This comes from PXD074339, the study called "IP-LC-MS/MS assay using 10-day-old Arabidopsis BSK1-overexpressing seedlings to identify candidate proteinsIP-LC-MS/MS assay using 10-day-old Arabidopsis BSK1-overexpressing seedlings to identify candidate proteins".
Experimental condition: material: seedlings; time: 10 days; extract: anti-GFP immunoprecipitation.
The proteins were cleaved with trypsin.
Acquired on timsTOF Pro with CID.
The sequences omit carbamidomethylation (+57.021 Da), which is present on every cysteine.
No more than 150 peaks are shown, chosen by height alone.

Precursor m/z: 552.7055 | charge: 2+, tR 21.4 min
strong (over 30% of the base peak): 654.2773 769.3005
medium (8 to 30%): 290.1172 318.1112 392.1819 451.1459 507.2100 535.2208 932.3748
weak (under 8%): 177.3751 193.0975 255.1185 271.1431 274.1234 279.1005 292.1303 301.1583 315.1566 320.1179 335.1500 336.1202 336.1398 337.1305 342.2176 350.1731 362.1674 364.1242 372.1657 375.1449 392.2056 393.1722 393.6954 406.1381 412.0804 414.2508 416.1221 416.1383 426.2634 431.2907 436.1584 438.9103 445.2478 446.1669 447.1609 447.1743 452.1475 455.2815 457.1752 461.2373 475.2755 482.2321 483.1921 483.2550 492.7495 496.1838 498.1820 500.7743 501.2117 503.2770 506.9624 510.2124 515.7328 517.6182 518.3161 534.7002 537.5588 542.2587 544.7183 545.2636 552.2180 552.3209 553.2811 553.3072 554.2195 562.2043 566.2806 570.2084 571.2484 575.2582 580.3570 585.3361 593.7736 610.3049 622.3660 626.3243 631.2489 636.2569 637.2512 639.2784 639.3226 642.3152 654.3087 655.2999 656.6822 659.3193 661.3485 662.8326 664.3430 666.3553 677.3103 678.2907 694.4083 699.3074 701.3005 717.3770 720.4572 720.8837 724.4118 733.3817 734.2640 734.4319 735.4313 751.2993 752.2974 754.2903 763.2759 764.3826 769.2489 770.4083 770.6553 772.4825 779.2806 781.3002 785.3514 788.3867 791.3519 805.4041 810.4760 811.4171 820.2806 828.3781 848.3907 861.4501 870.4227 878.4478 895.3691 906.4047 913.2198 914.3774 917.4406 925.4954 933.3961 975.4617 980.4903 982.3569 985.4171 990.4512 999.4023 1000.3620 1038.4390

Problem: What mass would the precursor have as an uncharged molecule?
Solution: The expression (m/z − 1.00728) × 2 evaluates to 1103.396 Da.

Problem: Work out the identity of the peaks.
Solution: 335.1500 (y2) | 507.2100 (y4) | 654.2773 (y5) | 769.3005 (y6) | 932.3748 (y7) | 336.1202 (b3) | 451.1459 (b4) | 375.1449 (y3-NH3) | 636.2569 (y5-H2O) | 637.2512 (y5-NH3) | 751.2993 (y6-H2O) | 318.1112 (b3-H2O) | 483.1921 (int. GYDF) | 452.1475 (b4 M+1) | 752.2974 (y6-H2O M+1)

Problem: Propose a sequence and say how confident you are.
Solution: DGYDFDGCR (99%)

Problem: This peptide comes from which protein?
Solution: Serine/arginine-rich splicing factor SR30 (SR30, Q9XFR5), residues 66 to 74; the same sequence is also encoded elsewhere (other genes: 5).

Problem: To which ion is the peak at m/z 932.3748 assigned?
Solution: mz=932.3748; ion=y7; description=the last 7 residues (YDFDGCR), charge 1+